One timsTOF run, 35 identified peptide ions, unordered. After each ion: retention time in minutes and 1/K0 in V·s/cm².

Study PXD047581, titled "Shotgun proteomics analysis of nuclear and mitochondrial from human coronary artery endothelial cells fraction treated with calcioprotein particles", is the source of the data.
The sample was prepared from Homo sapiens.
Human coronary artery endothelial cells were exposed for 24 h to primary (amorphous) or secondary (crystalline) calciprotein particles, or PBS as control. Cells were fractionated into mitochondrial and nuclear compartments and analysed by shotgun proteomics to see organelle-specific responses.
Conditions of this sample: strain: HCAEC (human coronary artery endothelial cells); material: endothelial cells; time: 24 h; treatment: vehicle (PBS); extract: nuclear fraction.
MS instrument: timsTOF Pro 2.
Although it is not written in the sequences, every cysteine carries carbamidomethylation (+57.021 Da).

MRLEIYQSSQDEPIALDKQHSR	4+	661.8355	25.3	0.901
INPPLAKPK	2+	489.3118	11.0	0.879
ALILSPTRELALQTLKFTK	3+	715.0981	42.0	0.999
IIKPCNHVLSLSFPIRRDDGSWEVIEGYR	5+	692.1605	40.9	0.932
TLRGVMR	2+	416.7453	8.5	0.802
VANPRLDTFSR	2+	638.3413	15.6	0.975
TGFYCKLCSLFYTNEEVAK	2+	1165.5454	41.8	1.257
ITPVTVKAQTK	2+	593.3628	10.4	0.947
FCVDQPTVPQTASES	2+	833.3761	29.0	1.032
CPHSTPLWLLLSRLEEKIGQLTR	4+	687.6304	51.9	0.930
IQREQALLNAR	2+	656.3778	12.4	0.979
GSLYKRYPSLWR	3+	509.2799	20.9	0.802
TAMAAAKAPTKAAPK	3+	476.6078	8.1	0.844
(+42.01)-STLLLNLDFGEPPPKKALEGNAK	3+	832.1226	46.3	0.993
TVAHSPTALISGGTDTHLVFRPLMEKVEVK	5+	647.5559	38.3	0.926
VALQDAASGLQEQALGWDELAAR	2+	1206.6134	47.0	1.253
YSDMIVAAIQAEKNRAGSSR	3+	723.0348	29.0	0.998
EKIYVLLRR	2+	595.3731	17.1	0.950
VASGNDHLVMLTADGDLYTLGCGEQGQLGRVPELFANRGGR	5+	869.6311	45.7	1.085
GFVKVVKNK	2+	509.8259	8.0	0.892
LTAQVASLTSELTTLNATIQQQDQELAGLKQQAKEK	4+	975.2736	49.1	1.093
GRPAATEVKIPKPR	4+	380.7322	10.9	0.734
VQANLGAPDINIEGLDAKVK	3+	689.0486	36.9	0.945
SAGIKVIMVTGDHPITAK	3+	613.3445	24.5	0.931
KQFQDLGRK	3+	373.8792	7.8	0.676
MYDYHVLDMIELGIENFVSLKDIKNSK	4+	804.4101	53.1	1.006
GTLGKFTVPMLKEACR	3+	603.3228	29.6	0.896
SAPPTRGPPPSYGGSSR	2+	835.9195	9.3	1.050
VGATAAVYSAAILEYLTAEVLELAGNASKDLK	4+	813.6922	54.6	1.068
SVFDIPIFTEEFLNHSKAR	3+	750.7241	49.4	1.003
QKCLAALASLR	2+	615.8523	21.3	0.937
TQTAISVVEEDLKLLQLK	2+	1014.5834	51.1	1.310
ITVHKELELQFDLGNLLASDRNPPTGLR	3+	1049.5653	44.5	1.211
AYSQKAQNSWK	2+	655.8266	8.1	0.961
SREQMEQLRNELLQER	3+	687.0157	25.1	0.907